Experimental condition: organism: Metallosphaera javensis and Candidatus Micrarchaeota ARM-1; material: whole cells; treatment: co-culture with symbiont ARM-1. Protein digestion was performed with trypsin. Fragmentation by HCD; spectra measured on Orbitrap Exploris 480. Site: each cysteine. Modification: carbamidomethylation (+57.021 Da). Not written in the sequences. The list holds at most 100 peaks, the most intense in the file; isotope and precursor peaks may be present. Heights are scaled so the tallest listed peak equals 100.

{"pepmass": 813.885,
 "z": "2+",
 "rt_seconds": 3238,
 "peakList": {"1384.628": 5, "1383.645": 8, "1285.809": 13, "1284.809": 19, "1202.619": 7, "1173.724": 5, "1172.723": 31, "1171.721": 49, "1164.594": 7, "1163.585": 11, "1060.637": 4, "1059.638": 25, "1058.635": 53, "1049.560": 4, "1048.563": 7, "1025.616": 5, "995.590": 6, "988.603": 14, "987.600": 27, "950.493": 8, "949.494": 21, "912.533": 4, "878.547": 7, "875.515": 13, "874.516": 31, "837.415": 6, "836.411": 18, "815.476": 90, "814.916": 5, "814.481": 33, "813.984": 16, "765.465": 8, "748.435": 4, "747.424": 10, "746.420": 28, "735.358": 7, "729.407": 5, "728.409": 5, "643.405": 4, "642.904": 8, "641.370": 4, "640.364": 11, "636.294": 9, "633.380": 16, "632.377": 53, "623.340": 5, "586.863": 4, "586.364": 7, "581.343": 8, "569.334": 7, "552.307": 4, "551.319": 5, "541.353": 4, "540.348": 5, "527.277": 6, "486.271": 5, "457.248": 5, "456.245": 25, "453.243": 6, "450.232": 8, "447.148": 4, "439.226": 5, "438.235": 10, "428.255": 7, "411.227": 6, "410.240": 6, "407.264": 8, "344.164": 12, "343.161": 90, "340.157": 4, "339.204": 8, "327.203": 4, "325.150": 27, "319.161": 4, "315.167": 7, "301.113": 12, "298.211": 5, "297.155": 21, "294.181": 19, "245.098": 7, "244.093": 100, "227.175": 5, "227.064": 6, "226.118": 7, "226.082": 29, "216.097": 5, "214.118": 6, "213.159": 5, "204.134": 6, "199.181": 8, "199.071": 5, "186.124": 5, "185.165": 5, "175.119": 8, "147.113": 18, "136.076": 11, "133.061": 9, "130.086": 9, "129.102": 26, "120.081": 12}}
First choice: DQGYDVLTVADSTSR
Est. probability: 0.99
Other possibilities: none in contention
Modified residues: none
Chemical formula: C67H107N19O28
Theoretical neutral mass: 1625.7533 Da
Explained intensity: 21%
Bonds covered: 10 of 14
Neutral mass: 1625.755 Da
Order not shown by the fragments: D1-Q2, A10-D11, S12-S14
Assignments:
* 136.08 = imm Y
* 175.12 = y_1
* 216.10 = a_2
* 226.08 = b_2-H2O
* 227.06 = b_2-NH3
* 244.09 = b_2
* 245.10 = b_2 isotope
* 301.11 = b_3
* 447.15 = b_4-NH3
* 450.23 = y_4
* 636.29 = y_6
* 735.36 = y_7
* 836.41 = y_8
* 837.42 = y_8 isotope
* 949.49 = y_9
* 950.49 = y_9 isotope
* 1048.56 = y_10
* 1049.56 = y_10 isotope
* 1163.59 = y_11
* 1164.59 = y_11 isotope